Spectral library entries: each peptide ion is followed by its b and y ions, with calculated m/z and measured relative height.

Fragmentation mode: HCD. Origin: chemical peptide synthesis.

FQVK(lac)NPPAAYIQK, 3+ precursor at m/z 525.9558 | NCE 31
138.089 3 y_2^2+
147.113 33 y_1
275.171 20 y_2
276.134 76 b_2
288.163 4 b_4^2+
311.682 2 y_5^2+
345.184 14 b_5^2+
375.203 38 b_3
388.255 20 y_3
393.711 1 b_6^2+
395.727 22 y_7^2+
444.253 100 y_8^2+
477.756 1 b_8^2+
513.274 1 b_9^2+
551.319 14 y_4
575.319 30 b_4
601.332 1 y_10^2+
622.356 26 y_5
651.348 3 b_11^2+
689.362 37 b_5
693.393 72 y_6
786.414 8 b_6
887.499 31 y_8
1001.541 3 y_9
1025.542 2 b_9
1201.658 1 y_10

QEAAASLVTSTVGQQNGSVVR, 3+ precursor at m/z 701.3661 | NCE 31
175.119 26 y_1
258.108 16 b_2
274.187 10 y_2
329.146 6 b_3
373.256 6 y_3
380.209 2 y_7^2+
400.183 3 b_4
444.238 3 y_8^2+
460.288 5 y_4
471.220 6 b_5
472.749 2 y_9^2+
517.309 15 y_5
522.283 6 y_10^2+
558.252 7 b_6
572.807 1 y_11^2+
616.323 1 y_12^2+
631.352 26 y_6
666.847 1 y_13^2+
671.336 22 b_7
716.381 1 y_14^2+
759.411 20 y_7
770.404 16 b_8
871.452 6 b_9
887.469 19 y_8
887.476 19 y_18^2+
944.491 100 y_9
958.484 1 b_10
1043.559 18 y_10
1059.532 1 b_11
1144.607 5 y_11
1158.600 1 b_12
1215.622 2 b_13
1231.639 8 y_12
1332.687 4 y_13
1431.755 1 y_14
1544.839 1 y_15

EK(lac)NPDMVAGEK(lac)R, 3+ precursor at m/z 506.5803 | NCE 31
175.119 100 y_1
281.153 5 y_4^2+
316.672 14 y_5^2+
328.648 1 b_5^2+
330.166 10 b_2
366.206 1 y_6^2+
375.235 22 y_2
444.209 19 b_3
479.221 4 b_8^2+
504.278 8 y_3
561.299 79 y_4
572.253 1 b_10^2+
632.336 96 y_5
656.289 26 b_5
731.405 16 y_6
787.329 20 b_6
862.445 6 y_7
886.398 5 b_7
977.472 2 y_8

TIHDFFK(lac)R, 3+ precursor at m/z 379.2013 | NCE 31
175.119 90 y_1
176.603 3 b_3^2+
188.121 6 y_2^2+
215.139 5 b_2
234.116 17 b_4^2+
261.655 11 y_3^2+
307.650 3 b_5^2+
352.198 10 b_3
375.235 100 y_2
461.233 73 y_6^2+
467.225 27 b_4
517.775 17 y_7^2+
522.303 60 y_3
614.293 10 b_5
669.372 19 y_4
784.399 33 y_5
921.458 1 y_6

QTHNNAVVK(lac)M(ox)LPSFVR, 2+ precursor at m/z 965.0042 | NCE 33
175.119 45 y_1
367.172 23 b_3
421.256 8 y_3
481.215 15 b_4
508.288 7 y_4
595.258 9 b_5
605.341 100 y_5
666.295 14 b_6
718.425 47 y_6
765.364 12 b_7
850.451 28 y_14^2+
864.432 17 b_8
865.460 29 y_7
1065.576 43 y_8
1164.645 75 y_9
1263.713 45 y_10
1334.750 29 y_11
1448.793 29 y_12
1562.836 29 y_13

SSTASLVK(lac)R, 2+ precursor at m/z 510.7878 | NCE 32
175.071 27 b_2
175.119 45 y_1
276.119 7 b_3
347.156 8 b_4
375.235 27 y_2
423.756 5 y_7^2+
434.188 3 b_5
474.303 50 y_3
547.272 3 b_6
587.388 34 y_4
674.420 100 y_5
745.457 63 y_6
846.504 20 y_7
933.536 1 y_8